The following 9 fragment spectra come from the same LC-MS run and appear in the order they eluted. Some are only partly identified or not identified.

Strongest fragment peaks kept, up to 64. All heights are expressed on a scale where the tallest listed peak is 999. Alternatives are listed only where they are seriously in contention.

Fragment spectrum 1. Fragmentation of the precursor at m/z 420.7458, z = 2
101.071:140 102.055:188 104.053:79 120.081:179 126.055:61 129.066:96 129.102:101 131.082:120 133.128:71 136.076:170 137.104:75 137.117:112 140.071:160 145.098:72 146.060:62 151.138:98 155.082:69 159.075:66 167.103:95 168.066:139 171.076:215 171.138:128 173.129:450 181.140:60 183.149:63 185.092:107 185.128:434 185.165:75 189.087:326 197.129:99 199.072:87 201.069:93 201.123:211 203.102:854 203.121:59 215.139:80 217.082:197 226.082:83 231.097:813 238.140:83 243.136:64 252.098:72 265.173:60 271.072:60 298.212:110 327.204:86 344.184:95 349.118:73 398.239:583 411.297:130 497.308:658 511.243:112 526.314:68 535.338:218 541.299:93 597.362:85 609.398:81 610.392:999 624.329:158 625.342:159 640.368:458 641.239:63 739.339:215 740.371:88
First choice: TELVAAAR[+10.0083] (confident, 99%)
Precursor error: +3.6 ppm
Bond coverage: 5 of 7
What each peak is: 102.055: E immonium; 185.128: y(1); 203.102: a(2); 231.097: b(2); 327.204: y(3); 344.184: b(3); 398.239: y(4); 497.308: y(5); 610.392: y(6)

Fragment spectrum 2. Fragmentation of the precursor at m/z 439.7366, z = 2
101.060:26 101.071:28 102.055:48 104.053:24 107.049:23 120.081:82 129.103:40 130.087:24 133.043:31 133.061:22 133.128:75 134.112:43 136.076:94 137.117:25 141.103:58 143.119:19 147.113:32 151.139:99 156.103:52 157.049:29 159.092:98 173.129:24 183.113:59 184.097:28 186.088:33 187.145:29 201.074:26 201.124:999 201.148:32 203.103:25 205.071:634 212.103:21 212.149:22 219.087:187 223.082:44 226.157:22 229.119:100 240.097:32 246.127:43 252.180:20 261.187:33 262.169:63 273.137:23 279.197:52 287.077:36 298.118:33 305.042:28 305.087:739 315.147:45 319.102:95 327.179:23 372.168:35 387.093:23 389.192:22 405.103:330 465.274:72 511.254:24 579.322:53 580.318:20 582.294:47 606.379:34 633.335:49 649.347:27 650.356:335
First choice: DIANWQK[+4.0251] (confident, 99%)
Precursor error: -1.1 ppm
Bond coverage: 5 of 6
What each peak is: 101.071: Q immonium; 133.128: y(1)-H2O; 134.112: y(1)-NH3; 151.139: y(1); 159.092: W immonium; 201.124: a(2); 229.119: b(2); 261.187: y(2)-H2O; 262.169: y(2)-NH3; 279.197: y(2); 372.168: int ANW; 465.274: y(3); 579.322: y(4); 633.335: y(5)-NH3; 650.356: y(5)

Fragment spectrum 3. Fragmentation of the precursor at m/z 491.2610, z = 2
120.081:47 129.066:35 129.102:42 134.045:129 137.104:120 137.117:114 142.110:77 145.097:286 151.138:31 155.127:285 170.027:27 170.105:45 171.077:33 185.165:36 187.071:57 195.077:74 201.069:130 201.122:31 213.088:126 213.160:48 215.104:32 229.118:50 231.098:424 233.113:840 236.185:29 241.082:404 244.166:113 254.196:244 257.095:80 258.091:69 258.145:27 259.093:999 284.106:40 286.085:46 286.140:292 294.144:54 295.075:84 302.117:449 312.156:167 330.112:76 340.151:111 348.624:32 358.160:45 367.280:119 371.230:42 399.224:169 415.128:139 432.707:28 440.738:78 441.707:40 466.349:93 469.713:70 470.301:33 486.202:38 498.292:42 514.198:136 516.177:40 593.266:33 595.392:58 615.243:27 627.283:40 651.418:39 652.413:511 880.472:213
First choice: TC[+125.0477]GEVIVK[+8.0142] (probable, 90%)
What each peak is: 137.117: y(1)-H2O; 155.127: y(1); 236.185: y(2)-H2O; 254.196: y(2); 286.140: int GEV; 302.117: a(2); 330.112: b(2); 367.280: y(3); 399.224: int GEVI; 415.128: int C[+125.0477]GE; 440.738: y(7)++; 466.349: y(4); 514.198: int C[+125.0477]GEV; 516.177: b(4); 595.392: y(5); 615.243: b(5); 652.413: y(6); 880.472: y(7)

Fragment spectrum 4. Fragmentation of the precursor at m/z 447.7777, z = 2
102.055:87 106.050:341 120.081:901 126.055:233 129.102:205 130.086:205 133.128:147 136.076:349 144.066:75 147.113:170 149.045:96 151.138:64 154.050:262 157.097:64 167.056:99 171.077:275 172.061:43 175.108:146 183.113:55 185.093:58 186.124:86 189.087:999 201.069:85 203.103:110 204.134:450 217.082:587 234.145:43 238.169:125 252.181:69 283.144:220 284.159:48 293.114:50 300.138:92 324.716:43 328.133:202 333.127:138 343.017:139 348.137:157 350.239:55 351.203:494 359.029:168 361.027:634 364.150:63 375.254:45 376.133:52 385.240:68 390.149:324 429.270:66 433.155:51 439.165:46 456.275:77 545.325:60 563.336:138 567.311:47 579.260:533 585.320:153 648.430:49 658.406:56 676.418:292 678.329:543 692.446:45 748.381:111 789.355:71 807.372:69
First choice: TTVK[+4.0251]ELIS (likely, 70%); alternatively another sequence or form (unlikely, 30%)
What each peak is: 102.055: E immonium; 106.050: y(1); 175.108: a(2); 185.093: b(2)-H2O; 203.103: b(2); 284.159: b(3)-H2O; 545.325: b(5)-H2O; 563.336: b(5); 658.406: b(6)-H2O; 676.418: b(6); 692.446: y(6)

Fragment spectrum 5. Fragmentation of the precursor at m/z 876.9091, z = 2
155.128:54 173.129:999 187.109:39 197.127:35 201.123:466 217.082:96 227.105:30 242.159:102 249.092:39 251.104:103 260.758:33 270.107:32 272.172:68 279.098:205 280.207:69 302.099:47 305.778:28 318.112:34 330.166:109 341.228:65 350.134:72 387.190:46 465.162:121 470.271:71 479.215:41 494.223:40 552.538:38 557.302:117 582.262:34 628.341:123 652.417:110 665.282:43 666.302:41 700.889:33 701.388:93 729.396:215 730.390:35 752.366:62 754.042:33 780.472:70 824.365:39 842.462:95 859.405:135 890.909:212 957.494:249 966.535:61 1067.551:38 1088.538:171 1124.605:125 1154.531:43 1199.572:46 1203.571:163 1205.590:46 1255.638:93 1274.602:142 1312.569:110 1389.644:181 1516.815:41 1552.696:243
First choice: TVYDADMDLTASEVSK[+8.0142] (confident, 99%)
Precursor error: +1.2 ppm
Bond coverage: 14 of 15
What each peak is: 155.128: y(1); 173.129: a(2); 187.109: int VS; 201.123: b(2); 217.082: int SE; 242.159: y(2); 251.104: int YD-CO; 279.098: int YD; 302.099: int DAD; 318.112: int ADM; 330.166: int DLT; 341.228: y(3); 350.134: int YDA; 387.190: int ASEV; 465.162: int YDAD; 470.271: y(4); 479.215: b(4); 557.302: y(5); 628.341: y(6); 665.282: b(6); 729.396: y(7); 842.462: y(8); 957.494: y(9); 1088.538: y(10); 1203.571: y(11); 1274.602: y(12); 1389.644: y(13); 1552.696: y(14)

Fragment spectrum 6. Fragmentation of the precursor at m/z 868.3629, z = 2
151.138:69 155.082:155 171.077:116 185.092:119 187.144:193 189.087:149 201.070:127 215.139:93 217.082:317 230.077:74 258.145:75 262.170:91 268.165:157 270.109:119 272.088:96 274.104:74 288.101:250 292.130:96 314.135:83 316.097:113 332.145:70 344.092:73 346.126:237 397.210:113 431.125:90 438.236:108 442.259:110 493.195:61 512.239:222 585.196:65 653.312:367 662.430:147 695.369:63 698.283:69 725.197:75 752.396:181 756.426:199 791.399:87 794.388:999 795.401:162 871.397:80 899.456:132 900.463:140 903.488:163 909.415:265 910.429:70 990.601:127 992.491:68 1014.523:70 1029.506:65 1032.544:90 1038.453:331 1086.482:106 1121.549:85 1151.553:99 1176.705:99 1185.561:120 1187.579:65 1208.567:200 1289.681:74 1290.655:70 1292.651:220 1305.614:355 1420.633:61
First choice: SC[+125.0477]DPGLEDPC[+125.0477]GLNR[+10.0083] (probable, 85%); alternatively another sequence or form (unlikely, 15%)
What each peak is: 268.165: int PGL; 270.109: int DPG; 288.101: a(2); 316.097: b(2); 397.210: int PGLE; 431.125: b(3); 512.239: int PGLED; 585.196: b(5); 653.312: y(11)++; 698.283: b(6); 794.388: y(6); 909.415: y(7); 1038.453: y(8); 1151.553: y(9); 1208.567: y(10); 1305.614: y(11); 1420.633: y(12)

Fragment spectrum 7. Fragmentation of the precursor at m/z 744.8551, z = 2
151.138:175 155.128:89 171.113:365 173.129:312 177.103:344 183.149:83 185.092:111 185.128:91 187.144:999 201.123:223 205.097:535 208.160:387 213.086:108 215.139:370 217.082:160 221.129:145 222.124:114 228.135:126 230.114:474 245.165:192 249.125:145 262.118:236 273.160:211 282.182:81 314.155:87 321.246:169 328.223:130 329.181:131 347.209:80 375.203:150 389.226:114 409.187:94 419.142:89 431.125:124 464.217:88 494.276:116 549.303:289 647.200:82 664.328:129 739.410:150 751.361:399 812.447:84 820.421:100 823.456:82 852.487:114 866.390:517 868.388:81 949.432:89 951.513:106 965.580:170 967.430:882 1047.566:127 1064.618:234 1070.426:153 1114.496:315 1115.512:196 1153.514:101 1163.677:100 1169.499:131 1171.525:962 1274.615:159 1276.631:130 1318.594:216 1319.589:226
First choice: GIFGFTDSDC[+125.0477]IGK[+4.0251] (probable, 90%)
What each peak is: 151.138: y(1); 171.113: b(2); 208.160: y(2); 321.246: y(3); 347.209: a(4); 375.203: b(4); 419.142: int TDSD; 431.125: int SDC[+125.0477]; 549.303: y(4); 664.328: y(5); 751.361: y(6); 866.390: y(7); 949.432: y(8)-H2O; 967.430: y(8); 1114.496: y(9); 1153.514: y(10)-H2O; 1171.525: y(10); 1318.594: y(11); 1319.589: y(11) M+1

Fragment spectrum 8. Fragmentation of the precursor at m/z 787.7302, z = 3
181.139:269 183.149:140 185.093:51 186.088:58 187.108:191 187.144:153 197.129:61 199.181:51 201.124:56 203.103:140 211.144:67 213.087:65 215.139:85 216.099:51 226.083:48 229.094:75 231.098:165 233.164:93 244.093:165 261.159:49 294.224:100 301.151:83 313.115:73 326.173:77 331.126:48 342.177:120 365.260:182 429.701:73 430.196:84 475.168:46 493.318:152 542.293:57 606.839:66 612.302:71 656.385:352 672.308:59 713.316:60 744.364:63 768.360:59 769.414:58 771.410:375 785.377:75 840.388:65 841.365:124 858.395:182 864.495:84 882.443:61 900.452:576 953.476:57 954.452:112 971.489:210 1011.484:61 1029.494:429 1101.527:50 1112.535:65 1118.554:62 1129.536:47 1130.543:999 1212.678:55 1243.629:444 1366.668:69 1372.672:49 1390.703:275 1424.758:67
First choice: SVNESLNNLFITEEDYQALR[+6.0201] (confident, 99%)
Precursor error: +4.1 ppm
Bond coverage: 15 of 19
What each peak is: 181.139: y(1); 187.108: b(2); 187.144: int IT-CO; 197.129: int IT-H2O; 201.124: int SL; 203.103: int TE-CO; 213.087: int TE-H2O; 215.139: int IT; 216.099: int NE-CO; 226.083: int NE-H2O; 229.094: int NN; 231.098: int TE; 233.164: int LF-CO; 244.093: int NE; 261.159: int LF; 294.224: y(2); 301.151: b(3); 313.115: int NES-H2O; 331.126: int NES; 342.177: int LNN; 365.260: y(3); 430.196: b(4); 475.168: int TEED; 493.318: y(4); 612.302: b(6)-H2O; 656.385: y(5); 771.410: y(6); 840.388: b(8)-H2O; 841.365: b(8)-NH3; 858.395: b(8); 882.443: y(7)-H2O; 900.452: y(7); 953.476: b(9)-H2O; 954.452: b(9)-NH3; 971.489: b(9); 1011.484: y(8)-H2O; 1029.494: y(8); 1101.527: b(10)-NH3; 1112.535: y(9)-H2O; 1118.554: b(10); 1130.543: y(9); 1243.629: y(10); 1390.703: y(11)

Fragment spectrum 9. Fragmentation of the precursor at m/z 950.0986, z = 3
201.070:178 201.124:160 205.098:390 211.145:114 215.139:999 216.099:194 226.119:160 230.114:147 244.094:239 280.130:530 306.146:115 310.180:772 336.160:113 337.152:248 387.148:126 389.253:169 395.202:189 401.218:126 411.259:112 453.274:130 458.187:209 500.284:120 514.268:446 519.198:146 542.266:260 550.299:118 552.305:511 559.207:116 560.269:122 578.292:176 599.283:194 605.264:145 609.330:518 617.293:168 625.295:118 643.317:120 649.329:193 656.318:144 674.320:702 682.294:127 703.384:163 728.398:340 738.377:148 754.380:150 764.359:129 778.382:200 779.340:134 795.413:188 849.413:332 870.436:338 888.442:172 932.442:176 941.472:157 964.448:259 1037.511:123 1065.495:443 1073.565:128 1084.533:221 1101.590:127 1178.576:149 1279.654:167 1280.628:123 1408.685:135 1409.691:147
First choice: NTGDADQWC[+125.0477]PLLETLTDAEMEKK[+114.0429] via the M+1 peak (possible, 55%); alternatively NTGDADQWC[+125.0477]PLLETLTDAEMEK[+114.0429]K via the M+1 peak (unlikely, 25%); alternatively NTGDADQ[+0.9840]WC[+125.0477]PLLETLTDAEMEK[+114.0429]K (unlikely, 5%)
What each peak is for the first candidate: 216.099: b(2); 389.253: y(2); 500.284: y(3)-H2O; 778.382: y(5); 849.413: y(6); 964.448: y(7); 1065.495: y(8); 1178.576: y(9)

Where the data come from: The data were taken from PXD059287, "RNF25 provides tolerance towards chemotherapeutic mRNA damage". The biological source of the sample is Homo sapiens. Conditions of this sample: strain: HAP1; material: cells; dose: 5 µM; time: 4 hours; extract: diGly (ubiquitin remnant) peptide enrichment. The digestion used trypsin. The instrument in this experiment was Q Exactive Plus; ions were fragmented by HCD.